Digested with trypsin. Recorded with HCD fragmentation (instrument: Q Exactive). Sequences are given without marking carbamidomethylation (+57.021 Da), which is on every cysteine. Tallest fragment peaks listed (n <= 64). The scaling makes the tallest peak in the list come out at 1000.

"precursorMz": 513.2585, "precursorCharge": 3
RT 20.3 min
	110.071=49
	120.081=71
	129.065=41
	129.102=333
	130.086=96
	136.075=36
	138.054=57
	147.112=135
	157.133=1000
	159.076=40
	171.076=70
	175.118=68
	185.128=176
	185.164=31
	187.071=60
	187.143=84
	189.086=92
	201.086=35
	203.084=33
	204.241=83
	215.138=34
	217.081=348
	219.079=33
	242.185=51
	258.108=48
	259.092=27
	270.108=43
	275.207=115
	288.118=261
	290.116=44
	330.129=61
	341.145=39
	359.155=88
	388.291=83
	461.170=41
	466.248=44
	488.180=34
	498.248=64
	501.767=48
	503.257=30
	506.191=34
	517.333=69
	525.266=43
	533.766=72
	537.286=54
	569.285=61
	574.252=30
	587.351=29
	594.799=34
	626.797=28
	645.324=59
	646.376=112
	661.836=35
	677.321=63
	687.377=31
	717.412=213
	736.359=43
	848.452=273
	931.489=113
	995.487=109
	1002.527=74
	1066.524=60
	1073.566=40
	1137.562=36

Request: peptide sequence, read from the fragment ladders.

The 3+ precursor at m/z 513.2585 corresponds to a neutral mass of 1536.754 Da.

Reading from the C-terminal end, the y series starts at water plus a proton (19.018):
y1 147.112: +128.094 = K
y2 275.207: +128.095 = K
y3 388.291: +113.084 = L/I
y4 517.333: +129.042 = E
y5 646.376: +129.043 = E
y6 717.412: +71.036 = A
y7 848.452: +131.040 = M
y8 995.487: +147.035 = M(+15.99)
y9 1066.524: +71.037 = A
y10 1137.562: +71.038 = A
Gap from the last y ion to MH+: 400.20 = a stretch of undetermined residues

So far the sequence reads [400.20]AAM(ox)MAEELKK, with masses in place of the unread parts. Mass does not tell L from I, so L stands for either.

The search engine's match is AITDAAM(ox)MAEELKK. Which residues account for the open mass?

AITD weighs 400.196, for the gap of 400.20.
Total: 1536.753 Da calculated, 1536.754 Da from the precursor.

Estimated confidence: 0.95
Assignments:
129.102 y1-H2O
130.086 y1-NH3
147.112 y1
157.133 a2
159.076 int(DA-CO)
185.128 b2
187.071 int(DA)
187.143 int(IT-CO)
189.086 int(TD-CO)
201.086 int(AE)
203.084 int(MA)
215.138 int(IT)
217.081 int(TD)
219.079 int(AM(ox))
242.185 int(LK)
258.108 int(DAA)
259.092 int(EE)
270.108 int(TDA-H2O)
275.207 y2
288.118 int(TDA)
290.116 int(AAM(ox))
330.129 int(AEE)
359.155 int(TDAA)
388.291 y3
461.170 int(MAEE)
466.248 y8-CH4SO²⁺
498.248 y8²⁺
501.767 y9-CH4SO²⁺
517.333 y4
525.266 b6-H2O
533.766 y9²⁺
537.286 y10-CH4SO²⁺
569.285 y10²⁺
594.799 y11-CH4SO²⁺
626.797 y11²⁺
645.324 y12-CH4SO²⁺
646.376 y5
677.321 y12²⁺
717.412 y6
848.452 y7
931.489 y8-CH4SO
995.487 y8
1002.527 y9-CH4SO
1066.524 y9
1073.566 y10-CH4SO
1137.562 y10